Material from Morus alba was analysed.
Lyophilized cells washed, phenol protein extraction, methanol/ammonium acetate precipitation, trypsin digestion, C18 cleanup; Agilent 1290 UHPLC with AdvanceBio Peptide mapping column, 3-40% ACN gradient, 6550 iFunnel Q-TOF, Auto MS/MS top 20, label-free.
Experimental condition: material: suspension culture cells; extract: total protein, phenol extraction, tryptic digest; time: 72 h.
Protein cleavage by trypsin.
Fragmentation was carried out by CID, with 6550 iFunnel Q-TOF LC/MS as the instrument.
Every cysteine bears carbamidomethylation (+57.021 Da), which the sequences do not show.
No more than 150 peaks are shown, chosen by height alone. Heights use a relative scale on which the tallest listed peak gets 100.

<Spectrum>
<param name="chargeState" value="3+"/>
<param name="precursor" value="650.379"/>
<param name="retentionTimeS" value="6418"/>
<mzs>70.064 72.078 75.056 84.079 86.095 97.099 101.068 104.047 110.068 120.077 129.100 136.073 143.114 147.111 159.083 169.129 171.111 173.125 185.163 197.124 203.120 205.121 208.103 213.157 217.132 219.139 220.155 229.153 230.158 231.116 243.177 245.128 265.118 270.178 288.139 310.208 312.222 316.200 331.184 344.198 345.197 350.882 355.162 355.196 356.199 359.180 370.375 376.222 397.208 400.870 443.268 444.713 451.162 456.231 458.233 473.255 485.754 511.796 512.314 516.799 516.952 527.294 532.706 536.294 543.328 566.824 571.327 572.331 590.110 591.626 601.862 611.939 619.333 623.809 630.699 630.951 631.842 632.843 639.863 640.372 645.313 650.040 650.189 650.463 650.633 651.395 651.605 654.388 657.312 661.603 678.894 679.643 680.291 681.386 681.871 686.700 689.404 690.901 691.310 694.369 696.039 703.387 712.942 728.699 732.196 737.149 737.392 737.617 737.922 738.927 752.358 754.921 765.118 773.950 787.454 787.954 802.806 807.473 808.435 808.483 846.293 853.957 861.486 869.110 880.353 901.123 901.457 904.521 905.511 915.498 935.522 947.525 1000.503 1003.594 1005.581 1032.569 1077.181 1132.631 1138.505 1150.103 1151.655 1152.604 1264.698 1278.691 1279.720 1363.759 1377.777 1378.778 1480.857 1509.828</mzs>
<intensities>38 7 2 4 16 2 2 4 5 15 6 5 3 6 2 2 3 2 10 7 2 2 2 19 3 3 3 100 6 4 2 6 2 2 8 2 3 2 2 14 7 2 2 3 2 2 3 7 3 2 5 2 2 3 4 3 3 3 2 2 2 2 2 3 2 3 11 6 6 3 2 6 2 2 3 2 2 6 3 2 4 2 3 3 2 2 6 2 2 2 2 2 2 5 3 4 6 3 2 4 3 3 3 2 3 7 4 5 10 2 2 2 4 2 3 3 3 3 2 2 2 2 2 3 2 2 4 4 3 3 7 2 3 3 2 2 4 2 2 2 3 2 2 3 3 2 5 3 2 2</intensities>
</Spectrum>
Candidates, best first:
#1 LVMVGAPEKPLELPVFPL, confident
Molecular formula: C94H153N19O23S
Share of listed intensity explained: 47%
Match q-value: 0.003
Protein: mannitol dehydrogenase (L484_002334, W9R066)
Position in protein: 274-291
Neutral mass: 1948.115 Da
Ion assignments:
ion	m/z
y2	229.153
y3	376.222
b2	213.157
b3	344.198
b4	443.268
b6	571.327
b10^2	511.796
b12	1264.698
b12^2	632.843
b13	1377.777
b13^2	689.404
b14^2	737.922
b15^2	787.454
y12-NH3^2	681.386
a2	185.163
a3	316.200
a6	543.328
internal-VM-CO	203.120
internal-FP-CO	217.132
internal-VM	231.116
internal-FP	245.128
internal-MVG	288.139
internal-GAPE	355.162
internal-PEK	355.196
imm. P	70.064
imm. V	72.078
imm. L/I	86.095
y2 isotope	230.158
b6 isotope	572.331
b15^2 isotope	787.954
b13 isotope	1378.778